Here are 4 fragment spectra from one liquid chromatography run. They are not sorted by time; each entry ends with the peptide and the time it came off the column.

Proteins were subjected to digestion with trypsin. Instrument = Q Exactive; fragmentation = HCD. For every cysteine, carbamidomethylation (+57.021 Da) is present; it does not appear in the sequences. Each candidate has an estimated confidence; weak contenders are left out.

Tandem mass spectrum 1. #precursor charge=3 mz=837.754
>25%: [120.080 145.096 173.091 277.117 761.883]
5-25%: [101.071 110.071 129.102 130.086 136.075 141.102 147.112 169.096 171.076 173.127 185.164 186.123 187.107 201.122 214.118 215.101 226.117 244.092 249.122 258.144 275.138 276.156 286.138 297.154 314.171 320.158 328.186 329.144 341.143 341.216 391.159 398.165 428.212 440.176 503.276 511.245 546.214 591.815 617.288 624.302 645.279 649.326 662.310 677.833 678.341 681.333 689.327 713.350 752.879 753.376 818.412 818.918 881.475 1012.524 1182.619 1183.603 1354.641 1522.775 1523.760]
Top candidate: TAFENVDVIPAGN(+0.98)GIMHQINLEK [very high]
Fragment annotation: 101.071 (Imm-Q) | 110.071 (Imm-H) | 120.080 (Imm-F) | 129.102 (y1-H2O) | 130.086 (y1-NH3) | 141.102 (int PA-CO) | 145.096 (a2) | 147.112 (y1) | 169.096 (int PA) | 173.091 (b2) | 186.123 (int NV-CO) | 187.107 (int VD-CO) | 214.118 (int NV) | 215.101 (int VD) | 226.117 (int PAG) | 244.092 (int EN) | 249.122 (int FE-CO) | 258.144 (y2-H2O) | 276.156 (y2) | 277.117 (int FE) | 286.138 (int N(+0.98)GI) | 314.171 (int VDV) | 320.158 (b3) | 328.186 (int DVI) | 329.144 (int NVD) | 341.143 (int PAGN(+0.98)) | 341.216 (int INL) | 391.159 (int FEN) | 398.165 (int PAGN(+0.98)G) | 428.212 (int NVDV) | 503.276 (y4) | 511.245 (int PAGN(+0.98)GI) | 546.214 (b5-NH3) | 591.815 (y10 2+) | 645.279 (b6-NH3) | 649.326 (y11 2+) | 662.310 (b6) | 677.833 (y12 2+) | 713.350 (y13 2+) | 752.879 (y14-H2O 2+) | 753.376 (y14-NH3 2+) | 761.883 (y14 2+) | 881.475 (y7) | 1012.524 (y8) | 1182.619 (y10) | 1522.775 (y14)
Eluted at 126.1 min

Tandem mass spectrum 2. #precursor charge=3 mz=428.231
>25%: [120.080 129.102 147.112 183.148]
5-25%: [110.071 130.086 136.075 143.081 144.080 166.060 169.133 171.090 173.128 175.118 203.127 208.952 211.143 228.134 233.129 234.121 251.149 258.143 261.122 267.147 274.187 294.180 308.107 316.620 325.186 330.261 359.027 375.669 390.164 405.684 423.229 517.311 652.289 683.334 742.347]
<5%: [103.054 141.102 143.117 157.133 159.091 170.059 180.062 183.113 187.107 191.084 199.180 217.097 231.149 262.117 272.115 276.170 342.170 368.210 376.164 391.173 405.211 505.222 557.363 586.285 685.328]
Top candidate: PLNFKPYEFK [very high]
Fragment annotation: 120.080 (Imm-F) | 129.102 (y1-H2O) | 130.086 (y1-NH3) | 136.075 (Imm-Y) | 147.112 (y1) | 183.148 (a2) | 211.143 (b2) | 228.134 (int LN) | 233.129 (int PY-CO) | 234.121 (int NF-CO) | 261.122 (int PY) | 262.117 (int NF) | 276.170 (y2-H2O) | 294.180 (y2) | 325.186 (b3) | 342.170 (y5 2+) | 390.164 (int PYE) | 405.211 (y3-H2O) | 586.285 (y4) | 683.334 (y5)
Eluted at 79.2 min

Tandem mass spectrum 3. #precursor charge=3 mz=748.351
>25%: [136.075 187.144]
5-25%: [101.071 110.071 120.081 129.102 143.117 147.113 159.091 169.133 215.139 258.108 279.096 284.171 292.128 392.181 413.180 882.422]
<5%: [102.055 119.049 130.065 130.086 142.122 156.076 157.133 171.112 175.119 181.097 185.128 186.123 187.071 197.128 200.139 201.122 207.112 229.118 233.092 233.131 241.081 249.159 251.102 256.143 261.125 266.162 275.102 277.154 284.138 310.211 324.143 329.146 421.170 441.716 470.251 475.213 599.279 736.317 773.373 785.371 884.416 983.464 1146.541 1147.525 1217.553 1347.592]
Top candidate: TLYDLYQEAYTPWEWHK [very high]
Fragment annotation: 101.071 (Imm-Q) | 102.055 (Imm-E) | 110.071 (Imm-H) | 129.102 (y1-H2O) | 130.086 (y1-NH3) | 136.075 (Imm-Y) | 147.113 (y1) | 159.091 (Imm-W) | 187.144 (a2) | 197.128 (b2-H2O) | 201.122 (int DL-CO) | 215.139 (b2) | 229.118 (int DL) | 249.159 (int LY-CO) | 251.102 (int YD-CO) | 256.143 (int PW-CO) | 258.108 (int QE) | 266.162 (y2-H2O) | 277.154 (int LY) | 279.096 (int YD) | 284.138 (int PW) | 284.171 (y2) | 292.128 (int YQ) | 324.143 (int WH) | 329.146 (int QEA) | 392.181 (int LYD) | 413.180 (int PWE) | 421.170 (int YQE) | 441.716 (y6 2+) | 470.251 (y3) | 475.213 (b4-H2O) | 736.317 (int PWEWH) | 785.371 (y5) | 882.422 (y6) | 983.464 (y7) | 1146.541 (y8)
Eluted at 142.6 min

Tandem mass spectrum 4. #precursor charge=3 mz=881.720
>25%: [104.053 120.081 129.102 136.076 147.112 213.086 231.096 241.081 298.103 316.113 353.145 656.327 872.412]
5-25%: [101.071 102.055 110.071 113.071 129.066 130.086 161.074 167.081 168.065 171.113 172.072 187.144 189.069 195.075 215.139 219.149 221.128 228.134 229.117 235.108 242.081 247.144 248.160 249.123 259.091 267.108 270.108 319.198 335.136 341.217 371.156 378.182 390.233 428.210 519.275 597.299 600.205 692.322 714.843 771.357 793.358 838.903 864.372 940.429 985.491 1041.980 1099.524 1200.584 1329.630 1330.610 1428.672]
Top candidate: EEGMNGSDFTFVETNLTDHEAATK [very high]
Fragment annotation: 102.055 (a1) | 104.053 (Imm-M) | 110.071 (Imm-H) | 120.081 (Imm-F) | 129.102 (y1-H2O) | 130.086 (y1-NH3) | 147.112 (y1) | 161.074 (int GM-CO) | 172.072 (int NG) | 187.144 (int LT-CO) | 189.069 (int GM) | 215.139 (int LT) | 219.149 (int FV-CO) | 221.128 (int FT-CO) | 228.134 (int NL) | 229.117 (int VE) | 231.096 (a2) | 241.081 (b2-H2O) | 247.144 (int FV) | 248.160 (y2) | 249.123 (int FT) | 259.091 (b2) | 267.108 (int HE) | 298.103 (b3-H2O) | 316.113 (b3) | 319.198 (y3) | 390.233 (y4) | 519.275 (y5) | 600.205 (b6-H2O) | 656.327 (y6) | 714.843 (y13 2+) | 771.357 (y7) | 838.903 (y15 2+) | 872.412 (y8) | 985.491 (y9) | 1041.980 (y19 2+) | 1099.524 (y10) | 1200.584 (y11) | 1329.630 (y12) | 1428.672 (y13)
Eluted at 110.8 min